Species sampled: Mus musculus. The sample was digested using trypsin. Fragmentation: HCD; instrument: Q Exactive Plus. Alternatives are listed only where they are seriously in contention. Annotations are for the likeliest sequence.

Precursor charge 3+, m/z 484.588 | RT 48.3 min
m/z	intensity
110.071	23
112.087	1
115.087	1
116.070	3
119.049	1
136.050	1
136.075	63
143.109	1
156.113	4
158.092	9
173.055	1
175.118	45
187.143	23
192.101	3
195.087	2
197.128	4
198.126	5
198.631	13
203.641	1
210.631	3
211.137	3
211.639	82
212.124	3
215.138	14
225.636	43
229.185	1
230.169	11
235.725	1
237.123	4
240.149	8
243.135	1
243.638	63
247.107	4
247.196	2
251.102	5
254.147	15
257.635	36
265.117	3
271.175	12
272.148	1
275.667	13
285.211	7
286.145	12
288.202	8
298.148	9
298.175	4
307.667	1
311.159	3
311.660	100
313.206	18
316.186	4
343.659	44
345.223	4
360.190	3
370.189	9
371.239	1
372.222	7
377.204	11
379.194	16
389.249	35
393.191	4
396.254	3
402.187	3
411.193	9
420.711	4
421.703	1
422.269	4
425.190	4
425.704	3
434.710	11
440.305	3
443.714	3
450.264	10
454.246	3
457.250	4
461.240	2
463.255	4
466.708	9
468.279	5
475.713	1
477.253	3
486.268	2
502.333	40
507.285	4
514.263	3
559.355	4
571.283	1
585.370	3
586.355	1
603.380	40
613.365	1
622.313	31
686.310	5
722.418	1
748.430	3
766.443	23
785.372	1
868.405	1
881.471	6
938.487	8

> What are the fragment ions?
y1 +R = 175.118; y2 +L = 288.202; y3 +T = 389.249; y4 +L = 502.333; y5 +T = 603.380; y6 +Y = 766.443; y7 +D = 881.471; y8 +G = 938.487; b1 +[+229.1629]-M[+15.9949] = 377.204; b2 +H = 514.263; b2 2+ = 257.635; b3 +G = 571.283; b3 2+ = 286.145; b4 +D = 686.310; b4 2+ = 343.659; b5 2+ +Y = 425.190; b6 2+ +T = 475.713; y1-NH3 = 158.092; y2-NH3 = 271.175; y3-H2O = 371.239; y3-NH3 = 372.222; y5-H2O = 585.370; y5-NH3 = 586.355; y6-H2O = 748.430; y8-NH3 2+ = 461.240; b2-CH4SO = 450.264; b3-CH4SO = 507.285; b4-CH4SO = 622.313; b5-CH4SO = 785.372; b6-H2O 2+ = 466.708; a2 = 486.268; precursor-CH4SO 3+ = 463.255; int(GD) = 173.055; int(TL-CO) = 187.143; int(HG) = 195.087; int(TL-H2O) = 197.128; int(TL) = 215.138; int(YT-CO) = 237.123; int(YT-H2O) = 247.107; int(YT) = 265.117; int(TLT-H2O) = 298.175; int(TLT) = 316.186; imm. H = 110.071; imm. R-NH3 = 112.087; imm. Y = 136.075; intact tag = 230.169

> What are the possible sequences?
[+229.1629]-M[+15.9949]HGDYTLTLR
Match confidence: 99%
Alternatives: none close

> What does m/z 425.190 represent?
What appears at m/z 425.190 is b5 2+, namely the first 5 residues (MHGDY), charge 2+.

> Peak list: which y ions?
y1, y2, y3, y4, y5, y6, y7 and y8.

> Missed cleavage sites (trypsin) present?
No missed cleavages.